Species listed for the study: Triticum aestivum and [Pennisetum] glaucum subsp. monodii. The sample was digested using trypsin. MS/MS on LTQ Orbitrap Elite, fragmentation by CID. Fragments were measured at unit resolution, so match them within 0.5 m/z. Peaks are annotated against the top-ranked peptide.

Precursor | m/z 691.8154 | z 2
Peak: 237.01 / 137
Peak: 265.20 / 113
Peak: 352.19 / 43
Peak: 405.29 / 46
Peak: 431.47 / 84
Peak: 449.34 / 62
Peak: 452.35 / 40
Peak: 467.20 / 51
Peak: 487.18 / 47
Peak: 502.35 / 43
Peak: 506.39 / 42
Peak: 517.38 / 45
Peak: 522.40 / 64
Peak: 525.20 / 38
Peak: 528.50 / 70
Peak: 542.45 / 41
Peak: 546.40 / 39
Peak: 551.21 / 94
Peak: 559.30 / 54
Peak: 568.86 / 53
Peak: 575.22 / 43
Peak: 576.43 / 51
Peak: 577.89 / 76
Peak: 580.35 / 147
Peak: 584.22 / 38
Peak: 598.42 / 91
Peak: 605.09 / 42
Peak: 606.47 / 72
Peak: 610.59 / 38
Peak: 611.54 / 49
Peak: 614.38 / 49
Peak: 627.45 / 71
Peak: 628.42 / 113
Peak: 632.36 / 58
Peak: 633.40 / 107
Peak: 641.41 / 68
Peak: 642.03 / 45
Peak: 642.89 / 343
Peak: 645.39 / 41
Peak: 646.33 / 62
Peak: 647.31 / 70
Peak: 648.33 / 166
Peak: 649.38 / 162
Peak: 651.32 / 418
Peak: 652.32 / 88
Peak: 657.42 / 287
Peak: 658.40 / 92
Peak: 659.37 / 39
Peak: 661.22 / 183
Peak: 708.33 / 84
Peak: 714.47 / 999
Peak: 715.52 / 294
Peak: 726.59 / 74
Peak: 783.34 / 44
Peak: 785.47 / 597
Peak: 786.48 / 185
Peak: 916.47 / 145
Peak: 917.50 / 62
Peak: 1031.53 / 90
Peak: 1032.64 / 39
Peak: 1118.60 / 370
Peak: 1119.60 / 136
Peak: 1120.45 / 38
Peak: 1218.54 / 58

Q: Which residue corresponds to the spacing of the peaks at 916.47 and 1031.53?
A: Delta = 115.06; match: aspartate (D) (residue mass 115.03).

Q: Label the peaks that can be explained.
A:
| m/z | ion |
|---|---|
| 265.20 | b2+ |
| 352.19 | b3+ |
| 431.47 | y4+ |
| 449.34 | b4-H2O+ |
| 467.20 | b4+ |
| 542.45 | y5-H2O+ |
| 580.35 | b5-H2O+ |
| 598.42 | b5+ |
| 651.32 | b6-H2O+ |
| 652.32 | b6-H2O+ iso1 |
| 657.42 | y6+ |
| 658.40 | y6+ iso1 |
| 708.33 | b7-H2O+ |
| 714.47 | y7+ |
| 715.52 | y7+ iso1 |
| 785.47 | y8+ |
| 786.48 | y8+ iso1 |
| 916.47 | y9+ |
| 917.50 | y9+ iso1 |
| 1031.53 | y10+ |
| 1032.64 | y10+ iso1 |
| 1118.60 | y11+ |
| 1119.60 | y11+ iso1 |
| 1218.54 | b12-H2O+ |

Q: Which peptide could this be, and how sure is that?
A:
1. TYSDMAGPENAVK (0.99)

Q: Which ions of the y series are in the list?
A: y4, y6, y7, y8, y9, y10 and y11.

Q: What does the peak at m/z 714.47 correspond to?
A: The peak at m/z 714.47 belongs to y7+, i.e. the last 7 residues (GPENAVK), charge 1+.